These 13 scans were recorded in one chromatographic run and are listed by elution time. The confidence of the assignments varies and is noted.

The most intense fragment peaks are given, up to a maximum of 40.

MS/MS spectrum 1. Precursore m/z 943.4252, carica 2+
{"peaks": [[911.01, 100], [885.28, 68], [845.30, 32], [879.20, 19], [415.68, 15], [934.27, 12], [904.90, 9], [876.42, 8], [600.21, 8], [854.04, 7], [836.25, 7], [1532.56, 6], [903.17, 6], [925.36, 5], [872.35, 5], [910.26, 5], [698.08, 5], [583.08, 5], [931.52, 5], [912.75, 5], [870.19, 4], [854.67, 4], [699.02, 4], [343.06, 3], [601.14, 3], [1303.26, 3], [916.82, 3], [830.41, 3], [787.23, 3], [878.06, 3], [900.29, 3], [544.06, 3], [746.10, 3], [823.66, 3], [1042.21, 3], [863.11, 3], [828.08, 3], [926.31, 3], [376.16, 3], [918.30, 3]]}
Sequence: [TMT6plex]-SASS[Phospho]SQELGEEEPAR
How sure: 30%
Close rivals: [TMT6plex]-S[Phospho]ASSSQELGEEEPAR - 25%; [TMT6plex]-SASSS[Phospho]QELGEEEPAR - 20%; [TMT6plex]-SAS[Phospho]SSQELGEEEPAR - 20%
The site of the modification is ambiguous.
Taxon: Mus musculus
Observed mass: 1884.836 Da
What each peak is (first sequence): 343.06 [y3]; 787.23 [y7]; 900.29 [y8]; 544.06 [b4-H3PO4]; 934.27 [p-H2O 2+]

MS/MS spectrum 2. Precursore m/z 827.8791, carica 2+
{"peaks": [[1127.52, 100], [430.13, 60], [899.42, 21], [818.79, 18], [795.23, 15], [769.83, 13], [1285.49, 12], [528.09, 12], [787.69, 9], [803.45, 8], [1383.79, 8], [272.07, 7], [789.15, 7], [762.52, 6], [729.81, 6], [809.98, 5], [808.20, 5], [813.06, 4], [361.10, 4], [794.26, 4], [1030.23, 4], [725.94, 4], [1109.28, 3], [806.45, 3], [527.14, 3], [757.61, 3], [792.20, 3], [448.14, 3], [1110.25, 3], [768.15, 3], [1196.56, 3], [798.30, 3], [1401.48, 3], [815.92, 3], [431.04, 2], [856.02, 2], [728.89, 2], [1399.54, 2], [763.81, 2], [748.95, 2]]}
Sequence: [TMT6plex]-MS[Phospho]PPPSSFNEPR
How sure: 90%
Modified residues: a TMT 6/10/11-plex tag on the N-terminus and phosphorylation on S2
Monoisotopic mass: 1653.7425 Da
Observed mass: 1653.744 Da
What each peak is: 272.07 [y2]; 1127.52 [y10]; 361.10 [b1]; 528.09 [b2]; 1196.56 [y11-H3PO4]; 430.13 [b2-H3PO4]; 527.14 [b3-H3PO4]; 808.20 [b6-H3PO4]; 1285.49 [b10-H3PO4]; 818.79 [p-H2O 2+]; 431.04 [b2-H3PO4 iso1]

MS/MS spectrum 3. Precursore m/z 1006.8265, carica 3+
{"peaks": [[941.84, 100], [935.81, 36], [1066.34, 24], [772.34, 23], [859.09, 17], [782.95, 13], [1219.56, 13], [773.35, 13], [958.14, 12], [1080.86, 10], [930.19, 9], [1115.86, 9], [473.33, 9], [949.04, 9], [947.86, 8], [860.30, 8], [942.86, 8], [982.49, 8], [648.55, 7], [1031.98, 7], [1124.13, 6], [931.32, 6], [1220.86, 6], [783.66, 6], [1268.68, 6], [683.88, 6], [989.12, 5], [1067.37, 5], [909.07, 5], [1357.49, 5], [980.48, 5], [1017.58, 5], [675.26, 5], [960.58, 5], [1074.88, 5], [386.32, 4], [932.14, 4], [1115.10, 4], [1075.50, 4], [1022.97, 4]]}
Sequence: [TMT6plex]-SS[Phospho]PK[TMT6plex]EEVAS[Phospho]EPEEAASPTTPK[TMT6plex]
How sure: 80%
Close rivals: [TMT6plex]-S[Phospho]SPK[TMT6plex]EEVAS[Phospho]EPEEAASPTTPK[TMT6plex] - 15%
The site of the modification is ambiguous.
Taxon: Mus musculus
Observed mass: 3017.458 Da
What each peak is (first sequence): 473.33 [y2]; 675.26 [y4]; 772.34 [y5]; 859.09 [y6]; 930.19 [y7]; 1219.56 [y18 2+]; 683.88 [b8 2+]; 1080.86 [b15 2+]; 782.95 [b10-H3PO4 2+]; 935.81 [b12-H2O 2+]; 960.58 [b13-H3PO4 2+]; 1074.88 [b16-H3PO4 2+]; 773.35 [y5 iso1]; 931.32 [y7 iso1]

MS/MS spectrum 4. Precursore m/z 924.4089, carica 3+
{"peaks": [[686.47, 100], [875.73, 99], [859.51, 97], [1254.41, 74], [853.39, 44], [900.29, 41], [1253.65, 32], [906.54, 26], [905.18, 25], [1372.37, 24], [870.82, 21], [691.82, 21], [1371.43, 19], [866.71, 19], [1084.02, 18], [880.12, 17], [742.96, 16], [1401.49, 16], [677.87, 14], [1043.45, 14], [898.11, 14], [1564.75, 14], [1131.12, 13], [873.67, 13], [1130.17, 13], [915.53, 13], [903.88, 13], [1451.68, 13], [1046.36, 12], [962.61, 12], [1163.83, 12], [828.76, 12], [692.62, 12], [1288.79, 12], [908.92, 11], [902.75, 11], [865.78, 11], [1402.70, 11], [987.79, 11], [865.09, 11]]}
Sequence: [TMT6plex]-TLSQSSES[Phospho]GTLPSGPPGHTM[Oxidation]EVSC[Carbamidomethyl]
How sure: 25%
Close rivals: [TMT6plex]-TLSQSSESGT[Phospho]LPSGPPGHTM[Oxidation]EVSC[Carbamidomethyl] - 15%; [TMT6plex]-TLSQS[Phospho]SESGTLPSGPPGHTM[Oxidation]EVSC[Carbamidomethyl] - 5%; [TMT6plex]-TLS[Phospho]QSSESGTLPSGPPGHTM[Oxidation]EVSC[Carbamidomethyl] - 5%
The site of the modification is ambiguous.
Observed mass: 2770.205 Da
What each peak is (first sequence): 1371.43 [y13]; 686.47 [y13 2+]; 742.96 [y14 2+]; 905.18 [y17 2+]; 962.61 [b7]; 1253.65 [b22 2+]; 898.11 [b17-H3PO4 2+]

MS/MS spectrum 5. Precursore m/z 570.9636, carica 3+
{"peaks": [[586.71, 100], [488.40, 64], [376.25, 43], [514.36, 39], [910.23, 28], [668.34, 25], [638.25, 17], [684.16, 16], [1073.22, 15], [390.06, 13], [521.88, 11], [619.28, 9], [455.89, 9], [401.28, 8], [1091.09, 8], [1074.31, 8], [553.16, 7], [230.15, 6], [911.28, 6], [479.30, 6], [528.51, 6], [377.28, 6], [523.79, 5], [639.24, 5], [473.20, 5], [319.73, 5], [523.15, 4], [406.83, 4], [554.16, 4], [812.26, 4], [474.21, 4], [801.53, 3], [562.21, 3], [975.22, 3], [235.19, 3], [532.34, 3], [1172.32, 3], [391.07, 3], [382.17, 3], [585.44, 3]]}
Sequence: [TMT6plex]-TS[Phospho]SVPEYVYK[TMT6plex]
How sure: 50%
Close rivals: [TMT6plex]-TSS[Phospho]VPEYVYK[TMT6plex] - 30%; [TMT6plex]-T[Phospho]SSVPEYVYK[TMT6plex] - 15%
The site of the modification is ambiguous.
Taxon: Mus musculus
Observed mass: 1709.869 Da
What each peak is (first sequence): 376.25 [y1]; 638.25 [y3]; 319.73 [y3 2+]; 401.28 [y4 2+]; 514.36 [y6 2+]; 684.16 [b4]; 910.23 [b6]; 455.89 [b6 2+]; 1073.22 [b7]; 1172.32 [b8]; 586.71 [b8 2+]; 668.34 [b9 2+]; 382.17 [b5-H2O 2+]; 812.26 [b6-H3PO4]; 406.83 [b6-H3PO4 2+]; 488.40 [b7-H3PO4 2+]; 619.28 [b9-H3PO4 2+]; 377.28 [y1 iso1]; 639.24 [y3 iso1]; 911.28 [b6 iso1]; 1074.31 [b7 iso1]

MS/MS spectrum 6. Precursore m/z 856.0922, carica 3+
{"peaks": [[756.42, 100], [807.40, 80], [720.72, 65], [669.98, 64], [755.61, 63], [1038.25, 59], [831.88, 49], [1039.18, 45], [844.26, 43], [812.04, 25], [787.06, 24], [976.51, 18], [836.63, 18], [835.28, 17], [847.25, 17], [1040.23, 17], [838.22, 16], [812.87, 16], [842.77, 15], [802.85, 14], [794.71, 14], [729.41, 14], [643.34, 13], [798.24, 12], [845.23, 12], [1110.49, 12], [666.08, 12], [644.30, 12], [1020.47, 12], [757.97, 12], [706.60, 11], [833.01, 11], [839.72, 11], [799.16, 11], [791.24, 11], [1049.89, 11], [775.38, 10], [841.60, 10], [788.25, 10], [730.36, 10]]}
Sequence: [TMT6plex]-GALGC[Carbamidomethyl]PQEAATATAPGS[Phospho]GTAVTLR
How sure: 30%
Close rivals: [TMT6plex]-GALGC[Carbamidomethyl]PQEAATATAPGSGT[Phospho]AVTLR - 15%; [TMT6plex]-GALGC[Carbamidomethyl]PQEAATATAPGSGTAVT[Phospho]LR - 10%
The site of the modification is ambiguous.
Observed mass: 2565.255 Da
What each peak is (first sequence): 1038.25 [y10]; 729.41 [b13 2+]; 669.98 [b12-H2O 2+]; 1039.18 [y10 iso1]

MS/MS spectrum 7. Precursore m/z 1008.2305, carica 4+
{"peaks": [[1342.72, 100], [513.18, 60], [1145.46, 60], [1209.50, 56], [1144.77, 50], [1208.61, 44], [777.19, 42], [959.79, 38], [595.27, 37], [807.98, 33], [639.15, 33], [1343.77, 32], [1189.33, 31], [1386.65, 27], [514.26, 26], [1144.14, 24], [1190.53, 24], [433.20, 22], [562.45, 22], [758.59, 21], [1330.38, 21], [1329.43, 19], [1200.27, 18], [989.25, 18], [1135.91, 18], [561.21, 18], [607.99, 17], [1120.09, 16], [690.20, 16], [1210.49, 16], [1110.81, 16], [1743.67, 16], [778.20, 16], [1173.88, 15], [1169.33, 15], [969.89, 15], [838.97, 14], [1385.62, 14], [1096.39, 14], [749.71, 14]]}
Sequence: [TMT6plex]-DPAPPS[Phospho]PTSTSPAVQPGEEAQGDDLSPDSLSEQGK[TMT6plex]
How sure: 45%
Close rivals: [TMT6plex]-DPAPPSPTSTS[Phospho]PAVQPGEEAQGDDLSPDSLSEQGK[TMT6plex] - 25%; [TMT6plex]-DPAPPSPTS[Phospho]TSPAVQPGEEAQGDDLSPDSLSEQGK[TMT6plex] - 10%
The site of the modification is ambiguous.
Observed mass: 4028.893 Da
What each peak is (first sequence): 433.20 [y2]; 561.21 [y3]; 690.20 [y4]; 777.19 [y5]; 1189.33 [y9]; 595.27 [y9 2+]; 639.15 [y10 2+]; 838.97 [y14 2+]; 1096.39 [y19 2+]; 1144.77 [y20 2+]; 1208.61 [y21 2+]; 1385.62 [y25 2+]; 513.18 [b3]; 807.98 [b14 2+]; 1329.43 [b11-H2O]; 1135.91 [y20-NH3 2+ or y20-H2O 2+]; 514.26 [b3 iso1]; 778.20 [y5 iso1]; 1190.53 [y9 iso1]

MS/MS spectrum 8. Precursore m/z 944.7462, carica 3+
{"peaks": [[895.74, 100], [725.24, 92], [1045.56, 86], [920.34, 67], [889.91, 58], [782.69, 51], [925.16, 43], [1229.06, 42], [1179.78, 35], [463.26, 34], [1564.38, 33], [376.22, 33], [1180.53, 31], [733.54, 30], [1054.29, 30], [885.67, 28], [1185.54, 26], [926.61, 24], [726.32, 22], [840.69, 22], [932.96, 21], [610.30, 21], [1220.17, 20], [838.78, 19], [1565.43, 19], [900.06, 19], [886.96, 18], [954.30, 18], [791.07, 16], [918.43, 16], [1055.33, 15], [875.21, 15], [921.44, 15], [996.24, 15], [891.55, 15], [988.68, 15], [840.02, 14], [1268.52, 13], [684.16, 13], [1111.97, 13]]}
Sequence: [TMT6plex]-GQES[Phospho]SS[Phospho]DQEQVDVESIDFSK[TMT6plex]
How sure: 30%
Close rivals: [TMT6plex]-GQES[Phospho]S[Phospho]SDQEQVDVESIDFSK[TMT6plex] - 30%; [TMT6plex]-GQESS[Phospho]S[Phospho]DQEQVDVESIDFSK[TMT6plex] - 25%
The site of the modification is ambiguous.
Taxon: Mus musculus
Observed mass: 2831.217 Da
What each peak is (first sequence): 376.22 [y1]; 463.26 [y2]; 610.30 [y3]; 725.24 [y4]; 925.16 [y6]; 1268.52 [y9]; 733.54 [b10 2+]; 1564.38 [b11]; 782.69 [b11 2+]; 889.91 [b13 2+]; 954.30 [b14 2+]; 1111.97 [b17 2+]; 1185.54 [b18 2+]; 1229.06 [b19 2+]; 791.07 [b12-H3PO4 2+]; 988.68 [b15-H2O 2+]; 1045.56 [b16-H2O 2+]; 1179.78 [b19-H3PO4 2+]; 1220.17 [b19-H2O 2+]; 684.16 [y10 2+ or b10-H3PO4 2+]; 840.69 [b13-H3PO4 2+ or b12 2+]; 1054.29 [b16 2+ or y7]; 726.32 [y4 iso1]; 1565.43 [b11 iso1]

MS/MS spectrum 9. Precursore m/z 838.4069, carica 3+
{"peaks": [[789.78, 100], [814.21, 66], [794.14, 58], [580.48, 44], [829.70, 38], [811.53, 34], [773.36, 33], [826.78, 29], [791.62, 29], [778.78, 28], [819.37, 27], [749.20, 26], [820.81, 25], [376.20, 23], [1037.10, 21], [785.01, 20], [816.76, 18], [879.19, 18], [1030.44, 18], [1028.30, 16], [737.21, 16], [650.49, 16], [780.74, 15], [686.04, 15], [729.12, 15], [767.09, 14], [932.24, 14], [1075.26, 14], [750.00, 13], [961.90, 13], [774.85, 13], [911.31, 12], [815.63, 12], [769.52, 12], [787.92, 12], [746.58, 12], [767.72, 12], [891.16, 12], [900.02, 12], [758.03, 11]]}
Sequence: [TMT6plex]-NQPTVYIAAS[Phospho]PPNTDEMISR
How sure: 75%
Close rivals: [TMT6plex]-NQPTVYIAASPPNTDEMIS[Phospho]R - 10%
The site of the modification is ambiguous.
Taxon: Mus musculus
Observed mass: 2512.199 Da
What each peak is (first sequence): 580.48 [y10 2+]; 791.62 [y14 2+]; 769.52 [b5]; 774.85 [b12 2+]; 650.49 [y12-H3PO4 2+]; 686.04 [y13-H3PO4 2+]; 891.16 [b15-H3PO4 2+]

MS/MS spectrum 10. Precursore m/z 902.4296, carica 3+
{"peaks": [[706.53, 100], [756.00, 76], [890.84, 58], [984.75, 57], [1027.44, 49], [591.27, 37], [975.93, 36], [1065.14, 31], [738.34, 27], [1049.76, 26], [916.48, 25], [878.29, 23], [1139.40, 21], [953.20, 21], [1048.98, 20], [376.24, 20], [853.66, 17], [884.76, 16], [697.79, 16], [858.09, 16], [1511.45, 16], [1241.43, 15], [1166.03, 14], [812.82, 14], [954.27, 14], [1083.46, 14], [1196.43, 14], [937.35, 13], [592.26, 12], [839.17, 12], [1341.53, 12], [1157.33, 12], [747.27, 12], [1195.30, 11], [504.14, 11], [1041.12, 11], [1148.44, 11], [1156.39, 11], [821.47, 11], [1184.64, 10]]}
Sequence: [TMT6plex]-SDSS[Phospho]PEENGQAVLENTFSQK[TMT6plex]
How sure: 70%
Close rivals: [TMT6plex]-SDS[Phospho]SPEENGQAVLENTFSQK[TMT6plex] - 15%; [TMT6plex]-S[Phospho]DSSPEENGQAVLENTFSQK[TMT6plex] - 5%
The site of the modification is ambiguous.
Taxon: Mus musculus
Observed mass: 2704.267 Da
What each peak is (first sequence): 376.24 [y1]; 504.14 [y2]; 591.27 [y3]; 738.34 [y4]; 839.17 [y5]; 1041.12 [b7]; 706.53 [b11 2+]; 756.00 [b12 2+]; 812.82 [b13 2+]; 984.75 [b16 2+]; 821.47 [y5-H2O]; 884.76 [b15-H3PO4 2+]; 1048.98 [b17-H2O 2+]; 1156.39 [b19-H2O 2+]; 1195.30 [y19 2+ or b9-NH3]; 592.26 [y3 iso1]

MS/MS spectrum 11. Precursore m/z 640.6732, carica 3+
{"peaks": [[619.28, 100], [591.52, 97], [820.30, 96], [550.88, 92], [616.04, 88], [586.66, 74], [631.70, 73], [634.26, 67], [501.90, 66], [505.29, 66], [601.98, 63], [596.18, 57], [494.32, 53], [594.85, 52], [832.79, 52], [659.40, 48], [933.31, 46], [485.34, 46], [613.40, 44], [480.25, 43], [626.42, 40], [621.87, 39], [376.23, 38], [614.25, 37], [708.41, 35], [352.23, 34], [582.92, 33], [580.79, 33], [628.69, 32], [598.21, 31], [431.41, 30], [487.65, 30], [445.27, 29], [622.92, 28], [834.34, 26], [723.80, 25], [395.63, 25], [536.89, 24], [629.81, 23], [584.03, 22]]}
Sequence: [TMT6plex]-T[Phospho]RFSSVLWEEK[TMT6plex]
How sure: 50%
Close rivals: [TMT6plex]-TRFS[Phospho]SVLWEEK[TMT6plex] - 40%; [TMT6plex]-TRFSS[Phospho]VLWEEK[TMT6plex] - 10%
The site of the modification is ambiguous.
Taxon: Mus musculus
Observed mass: 1918.998 Da
What each peak is (first sequence): 376.23 [y1]; 505.29 [y2]; 634.26 [y3]; 820.30 [y4]; 933.31 [y5]; 494.32 [b6 2+]; 550.88 [b7 2+]; 708.41 [b9 2+]; 352.23 [b4-H3PO4 2+]; 395.63 [b5-H3PO4 2+]; 501.90 [b7-H3PO4 2+]; 659.40 [b9-H3PO4 2+]; 723.80 [b10-H3PO4 2+]

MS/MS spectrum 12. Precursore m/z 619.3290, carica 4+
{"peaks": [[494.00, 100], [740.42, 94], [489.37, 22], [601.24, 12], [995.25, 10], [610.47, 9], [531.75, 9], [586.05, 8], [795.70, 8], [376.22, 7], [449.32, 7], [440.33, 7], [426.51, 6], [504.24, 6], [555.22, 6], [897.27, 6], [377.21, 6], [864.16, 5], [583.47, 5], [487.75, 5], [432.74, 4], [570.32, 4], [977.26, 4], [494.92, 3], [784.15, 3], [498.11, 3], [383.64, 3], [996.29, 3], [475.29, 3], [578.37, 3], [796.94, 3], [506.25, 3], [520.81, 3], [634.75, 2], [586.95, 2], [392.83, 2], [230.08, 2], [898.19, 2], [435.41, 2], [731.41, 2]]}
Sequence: [TMT6plex]-ESAS[Phospho]PTIPNLDLLEAHTK[TMT6plex]
How sure: 75%
Close rivals: [TMT6plex]-ES[Phospho]ASPTIPNLDLLEAHTK[TMT6plex] - 10%
The site of the modification is ambiguous.
Taxon: Mus musculus
Observed mass: 2473.287 Da
What each peak is (first sequence): 376.22 [y1]; 520.81 [y7 2+]; 578.37 [y8 2+]; 740.42 [y11 2+]; 494.00 [y11 3+]; 531.75 [y12 3+]; 995.25 [b7]; 489.37 [a3]; 996.29 [b7 iso1]

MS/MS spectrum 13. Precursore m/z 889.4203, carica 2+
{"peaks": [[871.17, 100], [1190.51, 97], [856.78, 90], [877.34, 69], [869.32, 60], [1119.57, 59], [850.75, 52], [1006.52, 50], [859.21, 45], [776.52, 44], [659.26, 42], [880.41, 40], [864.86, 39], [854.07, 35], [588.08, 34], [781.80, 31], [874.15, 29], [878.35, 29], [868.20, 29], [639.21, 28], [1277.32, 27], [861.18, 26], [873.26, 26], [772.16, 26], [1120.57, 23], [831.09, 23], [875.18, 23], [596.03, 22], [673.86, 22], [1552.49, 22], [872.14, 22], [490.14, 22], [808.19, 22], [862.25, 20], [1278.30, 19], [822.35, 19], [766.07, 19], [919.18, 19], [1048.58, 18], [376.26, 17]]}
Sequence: [TMT6plex]-AAVQMEFLASSES[Phospho]V
How sure: 75%
Close rivals: [TMT6plex]-AAVQMEFLASS[Phospho]ESV - 15%
The site of the modification is ambiguous.
Taxon: Mus musculus
Observed mass: 1776.826 Da
What each peak is (first sequence): 588.08 [y5]; 659.26 [y6]; 772.16 [y7]; 919.18 [y8]; 1048.58 [y9]; 859.21 [b6]; 1006.52 [b7]; 1119.57 [b8]; 1190.51 [b9]; 1277.32 [b10]; 490.14 [y5-H3PO4]; 880.41 [p-H2O 2+]; 1120.57 [b8 iso1]; 1278.30 [b10 iso1]

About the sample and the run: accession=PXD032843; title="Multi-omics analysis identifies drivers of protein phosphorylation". The sample was taken from Mus musculus. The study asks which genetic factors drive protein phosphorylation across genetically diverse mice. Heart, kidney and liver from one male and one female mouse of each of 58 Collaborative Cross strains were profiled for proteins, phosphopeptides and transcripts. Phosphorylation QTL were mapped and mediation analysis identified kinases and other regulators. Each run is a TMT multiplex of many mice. Sample details: strain: Collaborative Cross strains (mixed in multiplex); material: liver; treatment: fasted 6 hours; extract: Fe-NTA phosphopeptide enrichment; multiplexed samples: male and female mice of 58 Collaborative Cross strains plus pooled reference. The protein sample was treated with trypsin for digestion. Fragmented by CID. Fragment tolerance: 0.5 m/z.